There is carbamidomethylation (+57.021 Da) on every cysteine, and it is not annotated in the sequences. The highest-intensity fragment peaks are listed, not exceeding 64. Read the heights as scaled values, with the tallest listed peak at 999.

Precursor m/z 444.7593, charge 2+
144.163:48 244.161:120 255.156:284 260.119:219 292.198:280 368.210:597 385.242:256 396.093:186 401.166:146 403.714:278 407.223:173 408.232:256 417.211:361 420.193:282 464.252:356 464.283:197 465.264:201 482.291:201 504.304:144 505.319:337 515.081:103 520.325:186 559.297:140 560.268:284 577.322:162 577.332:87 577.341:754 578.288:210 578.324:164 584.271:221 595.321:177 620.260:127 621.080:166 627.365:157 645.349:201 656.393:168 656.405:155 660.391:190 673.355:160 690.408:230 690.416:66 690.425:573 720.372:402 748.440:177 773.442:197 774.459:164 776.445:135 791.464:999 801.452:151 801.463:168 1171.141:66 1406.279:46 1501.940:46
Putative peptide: PTLIGYPK (almost certain)
Modifications: none; Calculated monoisotopic mass: 887.5117 Da; Explained intensity: 23%; Cleavages seen: 6 of 7; Organism: Candidatus Lokiarchaeum; Cleavage: one end was not made by the enzyme
Fragment annotation: y7 791.46 | y4 464.25 | TLIG internal 385.24 | b5 482.29 | b6 645.35 | b5-H2O 464.28 | y7-H2O 773.44 | y3 407.22 | y2 244.16 | y5 577.33 | y6 690.42

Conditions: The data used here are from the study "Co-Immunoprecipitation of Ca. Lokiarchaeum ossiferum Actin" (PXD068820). The sample material stems from Candidatus Lokiarchaeum ossiferum. The sample: material: formaldehyde-crosslinked cell lysate; treatment: anti-Lokiactin antibody pull-down; extract: immunoprecipitation, on-bead digest. The peptides come from proteins digested with trypsin. Which instrument? timsTOF HT.